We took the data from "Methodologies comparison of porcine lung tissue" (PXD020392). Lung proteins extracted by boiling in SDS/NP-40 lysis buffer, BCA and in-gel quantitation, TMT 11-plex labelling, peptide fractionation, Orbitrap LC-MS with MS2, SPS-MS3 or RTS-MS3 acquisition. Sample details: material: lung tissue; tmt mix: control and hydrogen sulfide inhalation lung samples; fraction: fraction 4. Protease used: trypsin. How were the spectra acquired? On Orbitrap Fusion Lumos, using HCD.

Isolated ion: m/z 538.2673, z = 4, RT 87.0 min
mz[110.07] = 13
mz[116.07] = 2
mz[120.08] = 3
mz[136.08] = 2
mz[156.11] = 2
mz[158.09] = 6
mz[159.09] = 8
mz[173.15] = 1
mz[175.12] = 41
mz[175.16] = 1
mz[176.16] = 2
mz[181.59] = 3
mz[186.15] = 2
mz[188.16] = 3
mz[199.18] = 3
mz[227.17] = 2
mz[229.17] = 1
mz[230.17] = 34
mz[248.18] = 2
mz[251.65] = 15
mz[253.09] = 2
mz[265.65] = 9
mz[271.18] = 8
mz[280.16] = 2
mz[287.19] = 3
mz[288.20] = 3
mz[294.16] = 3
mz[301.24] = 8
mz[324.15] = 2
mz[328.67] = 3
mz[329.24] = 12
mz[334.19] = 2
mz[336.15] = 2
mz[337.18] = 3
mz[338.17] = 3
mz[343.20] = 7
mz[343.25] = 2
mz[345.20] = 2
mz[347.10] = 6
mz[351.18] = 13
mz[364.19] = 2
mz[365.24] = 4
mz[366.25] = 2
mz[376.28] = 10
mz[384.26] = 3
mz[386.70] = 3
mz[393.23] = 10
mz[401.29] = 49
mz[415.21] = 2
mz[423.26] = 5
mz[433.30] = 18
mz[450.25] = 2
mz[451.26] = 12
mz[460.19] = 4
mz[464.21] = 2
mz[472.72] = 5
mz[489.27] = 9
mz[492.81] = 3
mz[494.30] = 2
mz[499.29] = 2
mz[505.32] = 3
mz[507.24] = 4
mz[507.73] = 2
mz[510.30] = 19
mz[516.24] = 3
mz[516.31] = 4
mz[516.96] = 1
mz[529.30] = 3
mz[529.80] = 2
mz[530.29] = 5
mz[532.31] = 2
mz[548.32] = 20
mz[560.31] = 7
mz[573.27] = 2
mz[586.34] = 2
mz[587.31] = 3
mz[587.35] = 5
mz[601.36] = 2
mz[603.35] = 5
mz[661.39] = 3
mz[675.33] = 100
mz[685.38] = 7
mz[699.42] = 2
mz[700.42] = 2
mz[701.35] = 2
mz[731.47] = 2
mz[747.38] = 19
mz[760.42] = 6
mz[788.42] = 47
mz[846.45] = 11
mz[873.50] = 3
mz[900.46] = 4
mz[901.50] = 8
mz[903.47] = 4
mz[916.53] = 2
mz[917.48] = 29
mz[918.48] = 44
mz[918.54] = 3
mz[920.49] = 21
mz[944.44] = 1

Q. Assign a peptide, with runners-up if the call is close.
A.
1) (+229.16)-YHGNAGDSFTWHN(+0.98)GK(+229.16) 99%

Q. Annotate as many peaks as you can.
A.
| m/z | ion |
|---|---|
| 110.07 | H immonium |
| 120.08 | F immonium |
| 136.08 | Y immonium |
| 159.09 | W immonium |
| 230.17 | cleaved tag |
| 265.65 | b2^2 |
| 294.16 | b3^2 |
| 343.20 | y4^2 |
| 351.18 | b4^2 |
| 365.24 | a1 |
| 376.28 | y1 |
| 386.70 | b5^2 |
| 393.23 | b1 |
| 415.21 | b6^2 |
| 433.30 | y2 |
| 464.21 | b7-NH3^2 |
| 472.72 | b7^2 |
| 507.24 | b8-H2O^2 |
| 507.73 | b8-NH3^2 |
| 516.24 | b8^2 |
| 530.29 | b2 |
| 548.32 | y3 |
| 587.31 | b3 |
| 685.38 | y4 |
| 701.35 | b4 |
| 944.44 | b7 |

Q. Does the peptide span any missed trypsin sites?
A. No.

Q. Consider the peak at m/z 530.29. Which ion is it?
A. Peak m/z 530.29 -> b2: the first 2 residues (YH), charge 1+.

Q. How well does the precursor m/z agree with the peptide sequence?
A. We calculate m/z 538.2669, so the error is +0.8 ppm.